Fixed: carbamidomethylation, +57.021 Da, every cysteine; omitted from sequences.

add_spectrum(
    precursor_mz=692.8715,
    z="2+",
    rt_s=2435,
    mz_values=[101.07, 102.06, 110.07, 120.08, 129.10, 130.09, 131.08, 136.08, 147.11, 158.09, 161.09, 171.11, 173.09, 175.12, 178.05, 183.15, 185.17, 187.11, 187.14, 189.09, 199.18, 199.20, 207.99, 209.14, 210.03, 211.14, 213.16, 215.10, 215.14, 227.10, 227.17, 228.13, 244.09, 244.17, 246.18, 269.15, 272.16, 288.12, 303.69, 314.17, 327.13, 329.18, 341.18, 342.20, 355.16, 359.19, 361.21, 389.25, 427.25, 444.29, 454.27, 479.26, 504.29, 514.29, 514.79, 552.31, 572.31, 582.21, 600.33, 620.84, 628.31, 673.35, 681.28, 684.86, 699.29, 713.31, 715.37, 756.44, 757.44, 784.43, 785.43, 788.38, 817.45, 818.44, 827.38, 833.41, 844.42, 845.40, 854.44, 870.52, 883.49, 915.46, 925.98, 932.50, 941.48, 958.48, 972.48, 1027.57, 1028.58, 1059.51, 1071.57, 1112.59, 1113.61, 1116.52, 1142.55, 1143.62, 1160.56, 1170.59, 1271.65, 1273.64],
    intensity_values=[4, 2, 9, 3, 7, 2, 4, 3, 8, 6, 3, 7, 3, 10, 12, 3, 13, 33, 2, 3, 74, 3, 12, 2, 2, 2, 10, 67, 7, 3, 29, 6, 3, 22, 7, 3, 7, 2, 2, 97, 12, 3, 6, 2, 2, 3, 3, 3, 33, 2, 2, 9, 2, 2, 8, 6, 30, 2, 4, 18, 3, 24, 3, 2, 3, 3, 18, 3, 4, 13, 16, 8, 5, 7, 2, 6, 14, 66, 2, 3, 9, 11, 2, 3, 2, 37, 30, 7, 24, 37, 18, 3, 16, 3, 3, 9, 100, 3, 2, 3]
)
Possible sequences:
1. DVVLIGDTPNDVK: almost certain
Modifications: none
Precursor error: +2.8 ppm
Matched intensity: 38%
Backbone bonds with an ion: 10 of 12
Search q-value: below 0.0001
Taxon: Amycolatopsis mediterranei
Order not shown by the fragments: D1-V2, P9-N10
Fragment matches: {"129.10": "y1-H2O", "130.09": "y1-NH3", "147.11": "y1", "187.11": "a2", "215.10": "b2", "246.18": "y2", "314.17": "b3", "327.13": "int PND", "361.21": "y3", "427.25": "b4", "572.31": "y5", "673.35": "y6", "788.38": "y7", "827.38": "y8-H2O", "845.40": "y8", "958.48": "y9", "1071.57": "y10"}
Probably mixed in: IITSGAEYYTLR/2 at m/z 693.87, with y1 175.12, b2 227.17, y3 389.25, y4 552.31, y5 715.37, y6 844.42, y7 915.46, y8 972.48, y9 1059.51, y10 1160.56, y11 1273.64

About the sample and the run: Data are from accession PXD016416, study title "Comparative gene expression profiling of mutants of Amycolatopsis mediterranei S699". Sampled organism(s): Amycolatopsis mediterranei S699. The sample: material: cells. Proteins were proteolysed with trypsin. Tandem mass spectra were obtained on Q Exactive.